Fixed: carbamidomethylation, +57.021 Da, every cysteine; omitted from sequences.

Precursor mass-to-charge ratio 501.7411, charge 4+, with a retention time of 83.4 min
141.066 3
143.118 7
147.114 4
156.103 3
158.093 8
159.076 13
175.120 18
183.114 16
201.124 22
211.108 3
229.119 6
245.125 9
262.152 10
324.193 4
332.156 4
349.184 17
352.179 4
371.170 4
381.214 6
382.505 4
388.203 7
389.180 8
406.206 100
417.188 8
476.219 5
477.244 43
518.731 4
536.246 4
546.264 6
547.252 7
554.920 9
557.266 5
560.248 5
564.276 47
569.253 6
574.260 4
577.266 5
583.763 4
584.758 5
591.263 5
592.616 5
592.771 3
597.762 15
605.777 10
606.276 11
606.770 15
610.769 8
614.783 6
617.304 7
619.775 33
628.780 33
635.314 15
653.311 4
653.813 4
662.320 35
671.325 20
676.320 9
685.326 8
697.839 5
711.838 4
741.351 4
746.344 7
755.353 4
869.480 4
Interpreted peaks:
406.21 y4
564.28 y6
477.24 y5
175.12 y1
349.18 y3
635.31 y7
159.08 int. TG
262.15 y2
245.13 y2-NH3
158.09 y1-NH3
389.18 y4-NH3
547.25 y6-NH3
617.30 y7-H2O
546.26 y6-H2O
332.16 y3-NH3
141.07 int. TG-H2O
First choice: EVIGLQDGFTTGLASAGSSR + a calcium ion in place of two protons (+37.947 Da) (site open)
Assignment confidence: 40%

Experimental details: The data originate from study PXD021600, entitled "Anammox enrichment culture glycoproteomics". Species in the dataset: Candidatus Kuenenia stuttgartensis and Candidatus Brocadia sapporoensis. Digested with trypsin. Tandem mass spectra were obtained on Q Exactive by means of HCD fragmentation.